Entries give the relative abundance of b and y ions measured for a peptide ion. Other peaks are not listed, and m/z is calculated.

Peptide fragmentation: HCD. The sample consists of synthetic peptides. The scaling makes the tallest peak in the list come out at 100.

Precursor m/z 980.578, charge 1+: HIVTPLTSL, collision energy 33
- (251.15 100) b_2
- (350.22 48) b_3
- (530.32 48) y_5
- (451.27 37) b_4
- (631.37 19) y_6
- (320.18 10) y_3
- (661.40 7) b_6

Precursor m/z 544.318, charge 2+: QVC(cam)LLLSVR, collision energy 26
- (860.50 100) y_7
- (474.30 79) y_4
- (587.39 72) y_5
- (361.22 52) y_3
- (700.47 40) y_6
- (228.13 20) b_2
- (430.75 18) y_7++
- (175.12 8) y_1
- (274.19 8) y_2
- (388.16 7) b_3
- (959.57 5) y_8
- (501.25 4) b_4
- (480.29 2) y_8++
- (614.33 2) b_5

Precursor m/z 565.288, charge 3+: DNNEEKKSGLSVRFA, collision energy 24
- (579.32 100) y_5
- (732.89 65) y_13++
- (546.83 41) y_10++
- (230.08 38) b_2
- (611.35 38) y_11++
- (675.87 35) y_12++
- (749.43 26) y_7
- (836.46 24) y_8
- (482.78 21) y_9++
- (492.29 21) y_4
- (558.27 18) b_10++
- (692.41 18) y_6
- (473.22 15) b_8++
- (429.70 12) b_7++
- (501.73 12) b_9++
- (858.40 12) b_7
- (344.12 9) b_3
- (346.71 9) y_6++
- (393.22 9) y_3
- (802.90 9) b_14++
- (418.73 6) y_8++
- (602.21 6) b_5
- (237.12 3) y_2
- (290.17 3) y_5++